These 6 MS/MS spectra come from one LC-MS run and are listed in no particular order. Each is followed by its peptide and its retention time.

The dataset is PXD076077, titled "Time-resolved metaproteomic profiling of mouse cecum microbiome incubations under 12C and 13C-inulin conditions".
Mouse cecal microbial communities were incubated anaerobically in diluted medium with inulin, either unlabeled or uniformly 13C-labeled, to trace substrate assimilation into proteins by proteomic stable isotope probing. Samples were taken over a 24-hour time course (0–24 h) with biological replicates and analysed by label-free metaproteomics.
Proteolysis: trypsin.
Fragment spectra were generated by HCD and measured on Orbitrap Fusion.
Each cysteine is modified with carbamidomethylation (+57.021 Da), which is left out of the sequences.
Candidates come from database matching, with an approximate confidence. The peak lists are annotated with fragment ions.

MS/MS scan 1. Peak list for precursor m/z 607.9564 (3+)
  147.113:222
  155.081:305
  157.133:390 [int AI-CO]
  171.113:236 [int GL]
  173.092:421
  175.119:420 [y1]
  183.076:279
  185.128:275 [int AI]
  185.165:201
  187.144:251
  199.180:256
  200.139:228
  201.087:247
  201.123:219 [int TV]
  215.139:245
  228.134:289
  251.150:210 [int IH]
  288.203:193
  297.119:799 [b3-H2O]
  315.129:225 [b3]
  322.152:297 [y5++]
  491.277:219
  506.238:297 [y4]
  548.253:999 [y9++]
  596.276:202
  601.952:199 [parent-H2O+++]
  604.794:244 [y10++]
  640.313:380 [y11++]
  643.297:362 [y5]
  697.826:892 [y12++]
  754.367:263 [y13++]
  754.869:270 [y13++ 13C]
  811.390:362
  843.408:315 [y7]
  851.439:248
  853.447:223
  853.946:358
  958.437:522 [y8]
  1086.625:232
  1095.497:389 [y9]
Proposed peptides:
#1 EQGLDAIHDTVHEMAR [confident, 99%]
RT (min): 36.4

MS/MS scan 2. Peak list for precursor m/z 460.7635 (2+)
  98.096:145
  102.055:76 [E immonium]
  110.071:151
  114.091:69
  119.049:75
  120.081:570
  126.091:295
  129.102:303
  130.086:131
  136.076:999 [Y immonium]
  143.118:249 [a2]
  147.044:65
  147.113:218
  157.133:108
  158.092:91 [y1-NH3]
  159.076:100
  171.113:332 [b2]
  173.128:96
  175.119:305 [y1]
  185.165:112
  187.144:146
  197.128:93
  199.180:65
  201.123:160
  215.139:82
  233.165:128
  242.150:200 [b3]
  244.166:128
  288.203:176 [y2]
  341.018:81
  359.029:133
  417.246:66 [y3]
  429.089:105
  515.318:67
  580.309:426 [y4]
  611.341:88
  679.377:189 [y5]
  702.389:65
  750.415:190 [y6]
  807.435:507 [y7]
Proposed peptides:
#1 LGAVYELR [confident, 99%]
RT (min): 29.8

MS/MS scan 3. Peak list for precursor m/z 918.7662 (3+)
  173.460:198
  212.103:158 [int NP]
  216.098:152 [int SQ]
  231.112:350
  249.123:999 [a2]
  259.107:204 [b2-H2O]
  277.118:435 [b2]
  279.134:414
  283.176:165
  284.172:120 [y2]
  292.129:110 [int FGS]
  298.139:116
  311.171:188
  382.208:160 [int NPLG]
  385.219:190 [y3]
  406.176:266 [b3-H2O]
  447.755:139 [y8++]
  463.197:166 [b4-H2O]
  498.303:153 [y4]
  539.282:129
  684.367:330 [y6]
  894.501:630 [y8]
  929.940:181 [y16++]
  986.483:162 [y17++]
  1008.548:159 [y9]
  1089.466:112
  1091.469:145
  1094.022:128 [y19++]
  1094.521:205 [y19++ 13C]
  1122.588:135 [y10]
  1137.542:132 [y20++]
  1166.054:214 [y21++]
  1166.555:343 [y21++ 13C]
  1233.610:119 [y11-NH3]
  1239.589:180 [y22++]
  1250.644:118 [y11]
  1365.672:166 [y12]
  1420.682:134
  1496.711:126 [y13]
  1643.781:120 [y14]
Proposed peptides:
#1 EFFGSSQLSQFMDQNNPLGELTHK [confident, 99%]
RT (min): 76.2

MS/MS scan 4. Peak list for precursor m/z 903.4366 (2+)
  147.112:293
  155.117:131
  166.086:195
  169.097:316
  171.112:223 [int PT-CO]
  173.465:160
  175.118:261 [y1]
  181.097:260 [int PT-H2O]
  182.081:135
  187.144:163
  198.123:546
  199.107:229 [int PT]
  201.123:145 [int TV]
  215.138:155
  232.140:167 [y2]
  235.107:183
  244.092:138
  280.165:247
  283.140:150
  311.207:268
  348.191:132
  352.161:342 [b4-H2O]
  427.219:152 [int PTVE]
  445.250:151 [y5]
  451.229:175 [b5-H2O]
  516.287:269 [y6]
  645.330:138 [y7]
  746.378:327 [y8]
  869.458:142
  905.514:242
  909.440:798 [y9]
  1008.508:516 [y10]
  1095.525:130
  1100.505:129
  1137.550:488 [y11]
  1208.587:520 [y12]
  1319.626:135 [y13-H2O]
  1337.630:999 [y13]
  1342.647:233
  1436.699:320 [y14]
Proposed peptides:
#1 GNPTVEAEVYTEAGGVGR [confident, 99%]
RT (min): 43.2

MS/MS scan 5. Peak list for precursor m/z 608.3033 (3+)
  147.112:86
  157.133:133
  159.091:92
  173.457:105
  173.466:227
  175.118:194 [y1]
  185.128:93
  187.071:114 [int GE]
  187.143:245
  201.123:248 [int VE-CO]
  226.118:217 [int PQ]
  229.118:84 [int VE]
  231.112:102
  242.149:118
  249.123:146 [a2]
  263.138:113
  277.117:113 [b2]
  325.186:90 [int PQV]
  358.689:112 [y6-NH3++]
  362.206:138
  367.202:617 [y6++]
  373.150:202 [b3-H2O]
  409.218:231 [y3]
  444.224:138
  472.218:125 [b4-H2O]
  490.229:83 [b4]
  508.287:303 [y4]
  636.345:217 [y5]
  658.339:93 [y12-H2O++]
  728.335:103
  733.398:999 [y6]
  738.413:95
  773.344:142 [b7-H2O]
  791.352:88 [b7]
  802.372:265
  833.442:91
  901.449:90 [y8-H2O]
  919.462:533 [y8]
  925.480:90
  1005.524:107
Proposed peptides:
#1 EFNVEATIGEPQVAYR [confident, 99%]
RT (min): 54.5

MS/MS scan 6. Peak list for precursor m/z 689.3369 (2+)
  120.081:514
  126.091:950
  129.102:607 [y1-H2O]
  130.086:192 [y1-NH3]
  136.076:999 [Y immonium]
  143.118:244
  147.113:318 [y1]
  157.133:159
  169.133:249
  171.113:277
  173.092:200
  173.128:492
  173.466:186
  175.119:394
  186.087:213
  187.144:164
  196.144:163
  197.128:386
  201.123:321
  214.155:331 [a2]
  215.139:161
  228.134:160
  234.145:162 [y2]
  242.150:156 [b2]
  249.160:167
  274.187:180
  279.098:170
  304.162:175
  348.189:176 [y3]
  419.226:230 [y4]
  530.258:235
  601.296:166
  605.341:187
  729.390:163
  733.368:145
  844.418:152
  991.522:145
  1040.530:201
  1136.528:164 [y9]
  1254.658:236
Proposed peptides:
#1 QLYDYYLANSK [confident, 99%]
Another precursor seems to contribute: LGTGEAVAFDM[+15.9949]IDKAPEER, charge 3, m/z 689.00; its peaks: b2 = 171.113; y1 = 175.119; y2 = 304.162; y4 = 530.258; y5 = 601.296; y6 = 729.390; y7 = 844.418
RT (min): 42.3